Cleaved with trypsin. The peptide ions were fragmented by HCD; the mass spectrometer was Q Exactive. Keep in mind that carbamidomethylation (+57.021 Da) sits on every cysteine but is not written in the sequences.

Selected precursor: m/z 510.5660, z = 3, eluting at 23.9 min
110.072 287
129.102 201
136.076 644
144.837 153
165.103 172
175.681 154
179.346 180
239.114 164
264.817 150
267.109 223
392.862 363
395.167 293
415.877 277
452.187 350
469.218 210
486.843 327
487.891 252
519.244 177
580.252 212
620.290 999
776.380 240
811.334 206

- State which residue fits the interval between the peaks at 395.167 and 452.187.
  The separation is 57.020, consistent with glycine (G) at residue mass 57.021.

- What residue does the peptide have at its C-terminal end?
  Residue: lysine (K).

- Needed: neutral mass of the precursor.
  Mass (neutral) 1528.676 Da, computed as (m/z − 1.00728) × 3.

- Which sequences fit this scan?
  HEGAGQSSGVTDQEK
Match confidence: 99%
Next best: n/a

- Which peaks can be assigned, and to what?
  110.072: immonium H
129.102: y(1)-H2O
239.114: a(2)
267.109: b(2)
395.167: b(4)
452.187: b(5)
519.244: y(4)
580.252: b(6)
620.290: y(5)
776.380: y(7)
811.334: b(9)

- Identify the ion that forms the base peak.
  You are looking at y(5) at m/z 620.290, which corresponds to the last 5 residues (TDQEK), charge 1+.

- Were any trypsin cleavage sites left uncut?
  Missed sites: 0.

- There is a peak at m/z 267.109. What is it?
  The ion at m/z 267.109 is b(2), corresponding to the first 2 residues (HE), charge 1+.